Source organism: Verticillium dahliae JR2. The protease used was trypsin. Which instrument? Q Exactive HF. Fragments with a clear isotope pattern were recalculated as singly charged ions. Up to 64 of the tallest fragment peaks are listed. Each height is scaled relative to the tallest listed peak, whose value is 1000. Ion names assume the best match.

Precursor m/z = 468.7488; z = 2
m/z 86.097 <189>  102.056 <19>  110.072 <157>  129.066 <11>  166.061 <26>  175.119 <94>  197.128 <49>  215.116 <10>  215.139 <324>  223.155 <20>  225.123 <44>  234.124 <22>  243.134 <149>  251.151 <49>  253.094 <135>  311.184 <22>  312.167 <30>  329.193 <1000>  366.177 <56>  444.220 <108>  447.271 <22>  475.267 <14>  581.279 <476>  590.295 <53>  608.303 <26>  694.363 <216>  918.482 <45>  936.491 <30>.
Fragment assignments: y(1) +R 175.119; y(3) +PG 329.193; y(4) +D 444.220; y(5) +H 581.279; y(6) +I 694.363; b(2) +EI 243.134; b(5) +IHD 608.303; y(2)-NH3 215.116; y(3)-H2O 311.184; y(3)-NH3 312.167; b(2)-H2O 225.123; b(4)-H2O 475.267; b(5)-H2O 590.295; a(1) 102.056; a(2) 215.139; parent 936.491; internal IH-CO 223.155; internal IH 251.151; internal HD 253.094; internal IHD 366.177; immonium L/I 86.097; immonium H 110.072
Suggested sequence: EIIHDPGR (99%)
Mods: none | Chemical formula: C40H65N13O13 | Calculated mass: 935.4825 Da | Precursor mass error: +0.6 ppm | Bond coverage: 5 of 7 | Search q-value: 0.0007 | Observed mass: 935.483 Da